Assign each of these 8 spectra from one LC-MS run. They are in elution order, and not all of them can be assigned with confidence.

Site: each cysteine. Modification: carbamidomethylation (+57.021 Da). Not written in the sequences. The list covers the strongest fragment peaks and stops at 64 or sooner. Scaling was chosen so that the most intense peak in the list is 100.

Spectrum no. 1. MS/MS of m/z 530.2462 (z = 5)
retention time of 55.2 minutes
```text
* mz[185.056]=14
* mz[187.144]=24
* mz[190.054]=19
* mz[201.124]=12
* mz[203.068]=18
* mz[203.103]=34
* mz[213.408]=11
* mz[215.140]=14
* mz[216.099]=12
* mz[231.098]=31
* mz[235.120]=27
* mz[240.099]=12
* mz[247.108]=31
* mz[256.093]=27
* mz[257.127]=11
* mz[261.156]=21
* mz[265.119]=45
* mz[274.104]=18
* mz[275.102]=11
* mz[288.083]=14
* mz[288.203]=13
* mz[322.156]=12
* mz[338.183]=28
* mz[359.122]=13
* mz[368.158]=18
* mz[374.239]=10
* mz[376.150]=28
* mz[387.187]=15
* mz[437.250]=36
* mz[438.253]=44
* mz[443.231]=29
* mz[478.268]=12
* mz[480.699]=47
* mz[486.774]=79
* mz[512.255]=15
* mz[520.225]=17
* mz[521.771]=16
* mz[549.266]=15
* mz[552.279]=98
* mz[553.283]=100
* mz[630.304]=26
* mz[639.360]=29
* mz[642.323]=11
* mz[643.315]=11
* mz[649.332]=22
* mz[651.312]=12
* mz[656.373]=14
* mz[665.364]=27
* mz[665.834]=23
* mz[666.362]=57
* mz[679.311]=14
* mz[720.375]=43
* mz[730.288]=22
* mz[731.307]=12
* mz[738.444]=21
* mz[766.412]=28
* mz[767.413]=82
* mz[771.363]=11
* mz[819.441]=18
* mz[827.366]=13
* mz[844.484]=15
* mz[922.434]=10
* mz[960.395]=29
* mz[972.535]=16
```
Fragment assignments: no assignments
Proposed sequence: unidentified

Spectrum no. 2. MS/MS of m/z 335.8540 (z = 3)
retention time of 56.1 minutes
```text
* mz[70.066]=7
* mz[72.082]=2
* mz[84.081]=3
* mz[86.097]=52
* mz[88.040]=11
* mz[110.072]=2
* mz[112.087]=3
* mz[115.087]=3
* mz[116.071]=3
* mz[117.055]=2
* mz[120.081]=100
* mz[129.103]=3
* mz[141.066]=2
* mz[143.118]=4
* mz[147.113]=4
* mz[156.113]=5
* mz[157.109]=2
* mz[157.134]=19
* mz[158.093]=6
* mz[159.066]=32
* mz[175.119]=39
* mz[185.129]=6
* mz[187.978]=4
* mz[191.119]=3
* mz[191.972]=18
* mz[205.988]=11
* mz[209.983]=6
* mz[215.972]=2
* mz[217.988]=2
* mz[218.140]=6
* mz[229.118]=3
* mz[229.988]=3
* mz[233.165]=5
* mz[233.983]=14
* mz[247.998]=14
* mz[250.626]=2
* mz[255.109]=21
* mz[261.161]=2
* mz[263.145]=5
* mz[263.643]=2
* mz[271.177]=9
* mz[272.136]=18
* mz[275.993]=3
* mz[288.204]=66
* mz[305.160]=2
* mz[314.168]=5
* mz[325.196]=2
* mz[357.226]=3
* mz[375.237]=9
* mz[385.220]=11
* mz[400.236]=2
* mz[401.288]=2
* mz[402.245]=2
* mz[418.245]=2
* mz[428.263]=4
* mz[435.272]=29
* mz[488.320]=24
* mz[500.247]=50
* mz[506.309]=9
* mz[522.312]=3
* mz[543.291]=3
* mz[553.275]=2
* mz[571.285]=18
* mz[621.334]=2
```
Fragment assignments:
| m/z | ion |
|---|---|
| 86.097 | immonium L/I |
| 88.040 | a1 |
| 112.087 | immonium R-NH3 |
| 120.081 | immonium F |
| 157.109 | y1-H2O |
| 158.093 | y1-NH3 |
| 175.119 | y1 |
| 218.140 | y3++ |
| 229.118 | int. ID |
| 233.165 | int. FL-CO |
| 250.626 | b4++ |
| 255.109 | b2-NH3 |
| 261.161 | int. FL |
| 271.177 | y2-NH3 |
| 272.136 | b2 |
| 288.204 | y2 |
| 357.226 | a3 |
| 385.220 | b3 |
| 418.245 | y3-NH3 |
| 435.272 | y3 |
| 500.247 | b4 |
| 506.309 | y4 |
| 543.291 | a5 |
| 553.275 | b5-H2O |
| 571.285 | b5 |
| 621.334 | y5 |
Proposed sequence: DRIDAFLR, probability 0.99

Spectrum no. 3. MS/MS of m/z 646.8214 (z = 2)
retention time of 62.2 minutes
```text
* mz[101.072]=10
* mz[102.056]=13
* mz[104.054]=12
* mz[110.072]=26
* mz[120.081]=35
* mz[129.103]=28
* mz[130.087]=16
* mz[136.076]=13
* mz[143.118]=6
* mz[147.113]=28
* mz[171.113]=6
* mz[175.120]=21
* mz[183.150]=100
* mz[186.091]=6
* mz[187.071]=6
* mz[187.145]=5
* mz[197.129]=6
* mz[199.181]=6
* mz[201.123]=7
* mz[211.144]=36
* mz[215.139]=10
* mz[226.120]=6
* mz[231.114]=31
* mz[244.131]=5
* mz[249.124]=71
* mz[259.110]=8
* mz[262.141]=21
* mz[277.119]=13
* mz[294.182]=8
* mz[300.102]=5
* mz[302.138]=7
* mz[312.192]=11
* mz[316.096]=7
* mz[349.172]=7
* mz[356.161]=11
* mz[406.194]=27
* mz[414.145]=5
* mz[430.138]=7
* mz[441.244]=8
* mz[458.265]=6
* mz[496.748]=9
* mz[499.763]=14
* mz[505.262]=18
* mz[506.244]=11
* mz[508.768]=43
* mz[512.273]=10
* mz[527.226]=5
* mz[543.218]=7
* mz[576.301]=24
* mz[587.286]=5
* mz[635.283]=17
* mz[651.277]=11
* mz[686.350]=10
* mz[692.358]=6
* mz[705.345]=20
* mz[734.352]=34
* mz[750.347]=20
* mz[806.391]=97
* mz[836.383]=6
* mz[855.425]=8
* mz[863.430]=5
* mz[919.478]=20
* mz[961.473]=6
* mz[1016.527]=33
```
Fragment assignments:
| m/z | ion |
|---|---|
| 102.056 | a1 |
| 120.081 | immonium F |
| 129.103 | y1-H2O |
| 130.087 | y1-NH3 |
| 143.118 | int. AV-CO |
| 147.113 | y1 |
| 171.113 | int. AV |
| 183.150 | int. PI-CO |
| 187.145 | int. IT-CO |
| 197.129 | int. IT-H2O |
| 211.144 | int. PI |
| 215.139 | int. IT |
| 244.131 | y2-H2O |
| 249.124 | a2 |
| 259.110 | b2-H2O |
| 262.141 | y2 |
| 277.119 | b2 |
| 294.182 | int. PIT-H2O |
| 302.138 | int. TEA |
| 312.192 | int. PIT |
| 349.172 | y3 |
| 356.161 | b3-H2O |
| 406.194 | y4 |
| 499.763 | y10-H2O++ |
| 505.262 | y5 |
| 508.768 | y10++ |
| 512.273 | int. PITEA |
| 576.301 | y6 |
| 705.345 | y7 |
| 806.391 | y8 |
| 919.478 | y9 |
| 1016.527 | y10 |
Proposed sequence: EFPITEAVGSDK, probability 0.99
Probable second peptide in the scan: EGM(+15.99)NIVEAMER (2+, m/z 647.79): y1 175.120, b2 187.071, y4 506.244, y5 635.283, y6 734.352, y8 961.473

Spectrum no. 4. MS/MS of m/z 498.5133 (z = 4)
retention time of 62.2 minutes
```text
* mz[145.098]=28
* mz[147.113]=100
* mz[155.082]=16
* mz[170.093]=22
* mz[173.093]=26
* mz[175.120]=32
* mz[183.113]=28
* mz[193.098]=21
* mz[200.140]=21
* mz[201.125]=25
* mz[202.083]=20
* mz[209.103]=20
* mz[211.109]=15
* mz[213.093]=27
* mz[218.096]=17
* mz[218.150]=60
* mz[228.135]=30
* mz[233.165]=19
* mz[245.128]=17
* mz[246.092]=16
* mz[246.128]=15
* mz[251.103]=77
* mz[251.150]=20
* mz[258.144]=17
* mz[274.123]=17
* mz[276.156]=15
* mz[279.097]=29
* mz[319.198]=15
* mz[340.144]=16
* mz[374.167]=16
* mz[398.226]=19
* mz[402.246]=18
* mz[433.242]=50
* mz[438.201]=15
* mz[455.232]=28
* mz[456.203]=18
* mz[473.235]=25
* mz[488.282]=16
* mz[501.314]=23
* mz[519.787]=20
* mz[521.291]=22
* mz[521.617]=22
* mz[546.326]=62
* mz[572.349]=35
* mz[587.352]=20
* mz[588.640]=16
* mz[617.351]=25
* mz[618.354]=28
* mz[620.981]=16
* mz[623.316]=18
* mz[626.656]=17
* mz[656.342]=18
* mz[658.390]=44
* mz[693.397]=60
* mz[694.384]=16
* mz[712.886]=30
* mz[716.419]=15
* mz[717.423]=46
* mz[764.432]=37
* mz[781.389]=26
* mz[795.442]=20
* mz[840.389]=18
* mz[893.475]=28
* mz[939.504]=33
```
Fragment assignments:
| m/z | ion |
|---|---|
| 147.113 | y1 |
| 200.140 | a2 |
| 201.125 | y2-NH3 |
| 211.109 | b2-NH3 |
| 218.150 | y2 |
| 228.135 | b2 |
| 340.144 | int. MAH |
| 398.226 | y8++ |
| 488.282 | y5 |
| 519.787 | y11++ |
| 521.291 | y15+++ |
| 587.352 | y6 |
| 588.640 | y17+++ |
| 626.656 | y18+++ |
| 656.342 | y13++ |
| 658.390 | y7 |
| 712.886 | y14++ |
| 795.442 | y8 |
| 840.389 | b7 |
| 939.504 | y10 |
Proposed sequence: INMAHLCIVGSHAVNGVAK, probability 0.99
Probable second peptide in the scan: TASNVEEAFINTAK (3+, m/z 498.92): b2 173.093, y3 319.198, b4 374.167, y4 433.242, b5 473.235, y5 546.326, y6 693.397, y7 764.432, y8 893.475

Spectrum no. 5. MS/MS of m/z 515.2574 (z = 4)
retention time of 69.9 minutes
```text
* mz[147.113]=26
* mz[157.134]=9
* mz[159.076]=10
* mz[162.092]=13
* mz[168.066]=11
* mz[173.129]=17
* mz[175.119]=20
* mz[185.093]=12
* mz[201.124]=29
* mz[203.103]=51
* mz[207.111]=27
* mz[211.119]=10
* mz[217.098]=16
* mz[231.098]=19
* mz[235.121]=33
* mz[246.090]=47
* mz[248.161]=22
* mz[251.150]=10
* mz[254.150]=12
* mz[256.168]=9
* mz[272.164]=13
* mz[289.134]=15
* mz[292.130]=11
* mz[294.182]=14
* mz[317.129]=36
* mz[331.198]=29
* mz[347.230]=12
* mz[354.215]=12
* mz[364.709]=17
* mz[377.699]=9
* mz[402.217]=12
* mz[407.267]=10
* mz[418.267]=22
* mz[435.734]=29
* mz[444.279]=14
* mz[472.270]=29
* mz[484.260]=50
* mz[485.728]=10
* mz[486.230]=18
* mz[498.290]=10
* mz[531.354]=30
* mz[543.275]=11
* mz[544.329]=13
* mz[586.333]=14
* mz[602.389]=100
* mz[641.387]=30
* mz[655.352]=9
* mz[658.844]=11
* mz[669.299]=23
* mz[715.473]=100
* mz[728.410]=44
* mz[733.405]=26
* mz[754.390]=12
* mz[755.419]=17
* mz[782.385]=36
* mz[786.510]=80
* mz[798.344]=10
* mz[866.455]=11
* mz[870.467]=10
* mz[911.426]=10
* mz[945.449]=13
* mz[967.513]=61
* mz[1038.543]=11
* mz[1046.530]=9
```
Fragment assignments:
| m/z | ion |
|---|---|
| 147.113 | y1 |
| 203.103 | a2 |
| 231.098 | b2 |
| 294.182 | y2 |
| 407.267 | y3 |
| 544.329 | y4 |
| 641.387 | y5 |
| 755.419 | y6 |
| 866.455 | y7-NH3 |
| 1046.530 | y8 |
Proposed sequence: TESYRDFIYQNPHIFK, probability 0.90

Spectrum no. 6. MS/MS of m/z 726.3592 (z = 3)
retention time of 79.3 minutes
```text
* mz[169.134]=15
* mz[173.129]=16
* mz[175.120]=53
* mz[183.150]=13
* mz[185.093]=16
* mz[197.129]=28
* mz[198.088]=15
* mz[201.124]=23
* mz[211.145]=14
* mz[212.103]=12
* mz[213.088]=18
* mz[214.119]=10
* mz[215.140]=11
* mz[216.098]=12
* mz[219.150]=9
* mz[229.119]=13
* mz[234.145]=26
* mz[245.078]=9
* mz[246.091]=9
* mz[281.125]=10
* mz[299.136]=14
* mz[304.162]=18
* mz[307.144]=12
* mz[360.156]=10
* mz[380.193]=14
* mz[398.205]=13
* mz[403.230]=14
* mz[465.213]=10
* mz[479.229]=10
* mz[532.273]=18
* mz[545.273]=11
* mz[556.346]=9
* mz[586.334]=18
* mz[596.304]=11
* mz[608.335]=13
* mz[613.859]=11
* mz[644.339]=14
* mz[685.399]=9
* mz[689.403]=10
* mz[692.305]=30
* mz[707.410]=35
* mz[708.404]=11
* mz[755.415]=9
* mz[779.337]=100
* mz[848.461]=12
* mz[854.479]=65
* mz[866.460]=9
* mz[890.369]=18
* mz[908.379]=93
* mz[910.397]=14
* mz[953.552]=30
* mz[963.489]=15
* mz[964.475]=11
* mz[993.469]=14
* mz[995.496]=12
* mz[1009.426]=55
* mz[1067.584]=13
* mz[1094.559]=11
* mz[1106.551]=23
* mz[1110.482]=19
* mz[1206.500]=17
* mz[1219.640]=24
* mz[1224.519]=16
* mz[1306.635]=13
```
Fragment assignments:
| m/z | ion |
|---|---|
| 169.134 | a2 |
| 175.120 | y1 |
| 183.150 | int. PL-CO |
| 197.129 | b2 |
| 198.088 | int. NT-H2O |
| 201.124 | int. EV-CO |
| 211.145 | int. PL |
| 212.103 | int. PN |
| 214.119 | int. VN |
| 216.098 | int. NT |
| 229.119 | int. EV |
| 281.125 | int. PNS-H2O |
| 299.136 | int. PNS |
| 304.162 | y2 |
| 398.205 | int. PNSV |
| 403.230 | y3 |
| 532.273 | y4 |
| 545.273 | int. PNSVF |
| 644.339 | int. PNSVFV |
| 689.403 | b7-H2O |
| 692.305 | y5 |
| 707.410 | b7 |
| 779.337 | y6 |
| 854.479 | b8 |
| 890.369 | y7-H2O |
| 908.379 | y7 |
| 953.552 | b9 |
| 1009.426 | y8 |
| 1067.584 | b10 |
| 1110.482 | y9 |
| 1206.500 | y10-H2O |
| 1224.519 | y10 |
Proposed sequence: VPLPNSVFVNTTESCEVER, probability 0.99

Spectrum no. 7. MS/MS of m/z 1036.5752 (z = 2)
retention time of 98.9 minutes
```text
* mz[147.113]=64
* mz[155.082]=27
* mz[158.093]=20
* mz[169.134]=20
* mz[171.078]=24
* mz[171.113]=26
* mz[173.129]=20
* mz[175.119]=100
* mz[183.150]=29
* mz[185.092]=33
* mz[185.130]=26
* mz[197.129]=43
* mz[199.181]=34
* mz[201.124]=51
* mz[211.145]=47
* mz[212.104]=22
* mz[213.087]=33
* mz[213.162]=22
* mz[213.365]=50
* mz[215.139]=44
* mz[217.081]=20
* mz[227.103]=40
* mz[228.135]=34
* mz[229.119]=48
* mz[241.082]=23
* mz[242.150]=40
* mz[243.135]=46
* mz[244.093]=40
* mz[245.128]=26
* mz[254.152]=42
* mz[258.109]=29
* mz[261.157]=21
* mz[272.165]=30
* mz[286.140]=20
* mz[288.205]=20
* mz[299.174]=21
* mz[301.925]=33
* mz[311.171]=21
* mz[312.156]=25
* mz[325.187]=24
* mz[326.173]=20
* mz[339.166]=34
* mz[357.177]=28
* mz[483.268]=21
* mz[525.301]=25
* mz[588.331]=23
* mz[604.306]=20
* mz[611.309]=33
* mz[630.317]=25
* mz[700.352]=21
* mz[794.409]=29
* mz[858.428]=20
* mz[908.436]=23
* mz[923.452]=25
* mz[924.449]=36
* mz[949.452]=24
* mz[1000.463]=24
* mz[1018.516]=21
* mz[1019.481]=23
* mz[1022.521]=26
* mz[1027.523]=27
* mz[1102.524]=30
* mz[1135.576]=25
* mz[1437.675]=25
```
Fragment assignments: no assignments
Proposed sequence: unidentified

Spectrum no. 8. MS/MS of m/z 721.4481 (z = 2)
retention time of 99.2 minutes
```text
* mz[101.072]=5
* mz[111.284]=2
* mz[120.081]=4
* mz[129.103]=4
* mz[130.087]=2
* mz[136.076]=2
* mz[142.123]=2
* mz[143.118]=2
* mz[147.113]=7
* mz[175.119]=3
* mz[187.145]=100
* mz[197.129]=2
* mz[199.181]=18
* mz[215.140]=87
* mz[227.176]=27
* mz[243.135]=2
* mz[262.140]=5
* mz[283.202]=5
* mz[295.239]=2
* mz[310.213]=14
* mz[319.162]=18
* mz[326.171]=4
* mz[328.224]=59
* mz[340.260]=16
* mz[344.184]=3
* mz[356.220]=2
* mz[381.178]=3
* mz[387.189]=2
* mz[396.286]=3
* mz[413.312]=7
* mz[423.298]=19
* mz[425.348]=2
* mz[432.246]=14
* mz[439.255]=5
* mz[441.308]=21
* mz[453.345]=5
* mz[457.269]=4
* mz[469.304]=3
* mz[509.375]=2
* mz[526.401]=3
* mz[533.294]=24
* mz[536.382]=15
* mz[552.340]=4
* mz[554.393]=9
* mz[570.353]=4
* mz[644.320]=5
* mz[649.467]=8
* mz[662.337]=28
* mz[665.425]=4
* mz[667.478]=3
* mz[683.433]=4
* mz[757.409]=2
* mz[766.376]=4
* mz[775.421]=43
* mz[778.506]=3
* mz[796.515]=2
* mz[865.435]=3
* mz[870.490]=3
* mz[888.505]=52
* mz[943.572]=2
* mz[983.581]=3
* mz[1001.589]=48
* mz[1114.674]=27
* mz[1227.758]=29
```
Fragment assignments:
| m/z | ion |
|---|---|
| 129.103 | y1-H2O |
| 130.087 | y1-NH3 |
| 147.113 | y1 |
| 187.145 | a2 |
| 197.129 | b2-H2O |
| 199.181 | int. IL-CO |
| 215.140 | b2 |
| 227.176 | int. IL |
| 243.135 | int. LE |
| 262.140 | y2 |
| 310.213 | b3-H2O |
| 319.162 | y3 |
| 326.171 | int. LET-H2O |
| 328.224 | b3 |
| 340.260 | int. ILL |
| 344.184 | int. LET |
| 356.220 | int. LLE |
| 387.189 | int. TLGD |
| 413.312 | a4 |
| 423.298 | b4-H2O |
| 432.246 | y4 |
| 441.308 | b4 |
| 453.345 | int. ILLL |
| 457.269 | int. LLET |
| 469.304 | int. LLLE |
| 526.401 | a5 |
| 533.294 | y5 |
| 536.382 | b5-H2O |
| 554.393 | b5 |
| 649.467 | b6-H2O |
| 662.337 | y6 |
| 667.478 | b6 |
| 757.409 | y7-H2O |
| 775.421 | y7 |
| 870.490 | y8-H2O |
| 888.505 | y8 |
| 983.581 | y9-H2O |
| 1001.589 | y9 |
| 1114.674 | y10 |
| 1227.758 | y11 |
Proposed sequence: TILLLLLETLGDK, probability 0.99

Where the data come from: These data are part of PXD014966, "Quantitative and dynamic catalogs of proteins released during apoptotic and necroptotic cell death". The sample was obtained from Homo sapiens. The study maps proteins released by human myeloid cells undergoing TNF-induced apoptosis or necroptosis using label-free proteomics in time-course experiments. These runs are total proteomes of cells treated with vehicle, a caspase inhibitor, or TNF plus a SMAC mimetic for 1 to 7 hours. Recorded for this sample: time: 7 h; method: label-free. The protease here was trypsin. Method used for fragmentation: HCD.